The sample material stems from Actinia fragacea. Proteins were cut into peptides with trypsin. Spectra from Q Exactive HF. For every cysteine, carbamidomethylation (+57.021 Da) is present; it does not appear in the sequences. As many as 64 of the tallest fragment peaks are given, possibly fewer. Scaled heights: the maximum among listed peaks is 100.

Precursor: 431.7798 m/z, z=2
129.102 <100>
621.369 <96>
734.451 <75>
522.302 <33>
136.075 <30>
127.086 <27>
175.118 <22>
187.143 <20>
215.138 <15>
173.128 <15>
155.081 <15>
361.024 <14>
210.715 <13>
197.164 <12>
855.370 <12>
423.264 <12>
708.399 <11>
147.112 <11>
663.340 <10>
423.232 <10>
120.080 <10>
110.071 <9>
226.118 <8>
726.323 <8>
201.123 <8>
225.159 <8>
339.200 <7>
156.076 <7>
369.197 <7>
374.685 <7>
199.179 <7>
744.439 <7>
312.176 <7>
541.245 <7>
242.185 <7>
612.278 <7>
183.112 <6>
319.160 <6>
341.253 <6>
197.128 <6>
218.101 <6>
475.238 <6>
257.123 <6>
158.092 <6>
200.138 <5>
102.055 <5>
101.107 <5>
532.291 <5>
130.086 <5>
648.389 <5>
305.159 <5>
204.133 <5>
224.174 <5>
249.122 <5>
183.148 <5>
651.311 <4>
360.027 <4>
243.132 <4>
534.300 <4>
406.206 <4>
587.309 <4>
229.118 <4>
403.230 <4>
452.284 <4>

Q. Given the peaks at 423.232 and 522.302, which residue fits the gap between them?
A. Subtraction gives 99.070, which matches the residue mass of valine (V) (99.068).

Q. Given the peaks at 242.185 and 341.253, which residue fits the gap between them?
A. Here the gap is 99.068, a match for valine (V) with its residue mass of 99.068.

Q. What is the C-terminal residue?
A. Arginine, R.

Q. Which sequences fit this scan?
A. KLVVTFR 0.98

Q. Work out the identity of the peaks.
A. y5 (621.369), y6 (734.451), y4 (522.302), y1 (175.118), prec-17^2 (423.264), y3 (423.232), immonium F (120.080), b2-17 (225.159), b2 (242.185), b3 (341.253), y1-17 (158.092), a1 (101.107), y2-17 (305.159), b2-18 (224.174), y3-17 (406.206)
Another precursor seems to contribute: LTIIENAGDGHR, charge 3, m/z 432.56; its peaks: b2 (215.138), y2 (312.176), y3 (369.197), y5 (541.245), y6 (612.278), y7 (726.323), y8 (855.370)